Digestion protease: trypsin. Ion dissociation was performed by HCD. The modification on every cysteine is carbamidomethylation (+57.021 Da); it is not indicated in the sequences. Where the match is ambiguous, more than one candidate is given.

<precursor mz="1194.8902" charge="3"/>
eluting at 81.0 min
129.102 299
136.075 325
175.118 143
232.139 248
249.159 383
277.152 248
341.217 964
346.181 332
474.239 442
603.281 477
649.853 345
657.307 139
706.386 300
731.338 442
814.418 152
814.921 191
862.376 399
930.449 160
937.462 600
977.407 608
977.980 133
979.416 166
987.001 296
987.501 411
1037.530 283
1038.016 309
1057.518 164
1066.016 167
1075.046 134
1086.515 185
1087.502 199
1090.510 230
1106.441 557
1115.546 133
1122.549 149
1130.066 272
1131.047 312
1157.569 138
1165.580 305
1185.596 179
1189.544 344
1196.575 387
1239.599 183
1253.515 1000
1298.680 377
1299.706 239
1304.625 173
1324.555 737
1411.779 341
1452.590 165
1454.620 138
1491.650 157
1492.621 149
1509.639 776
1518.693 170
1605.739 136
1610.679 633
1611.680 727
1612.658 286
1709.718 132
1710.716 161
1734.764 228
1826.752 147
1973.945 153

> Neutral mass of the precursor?
In daltons, 3581.649, from (m/z − 1.00728) × 3.

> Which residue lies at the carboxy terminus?
Arginine (R).

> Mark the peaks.
y1	175.118
y2	232.139
y3	346.181
y4	474.239
y5	603.281
y6	731.338
y7	862.376
y8	977.407
y9	1106.441
y10	1253.515
y11	1324.555
y12	1452.590
y13	1509.639
y14	1610.679
y15	1709.718
y26^2	1492.621
b11	1185.596
b12	1298.680
b12^2	649.853
b13	1411.779
b13^2	706.386
b15^2	814.418
b17^2	937.462
b18^2	987.001
b19^2	1037.530
b20^2	1066.016
b21^2	1130.066
b22^2	1165.580
y13-18	1491.650
b18-18^2	977.980
b20-17^2	1057.518
b15^2 isotope	814.921
b18^2 isotope	987.501
y14 isotope	1611.680
y15 isotope	1710.716

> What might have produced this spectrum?
* KLGATKQEEEALLSEMDVTGQAFEDMQEQNGR: very high

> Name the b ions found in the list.
b11, b12, b13, b15, b17, b18, b19, b20, b21 and b22.

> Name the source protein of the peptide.
E3 ubiquitin-protein ligase BRE1B (RNF40, O75150), residues 743 to 774.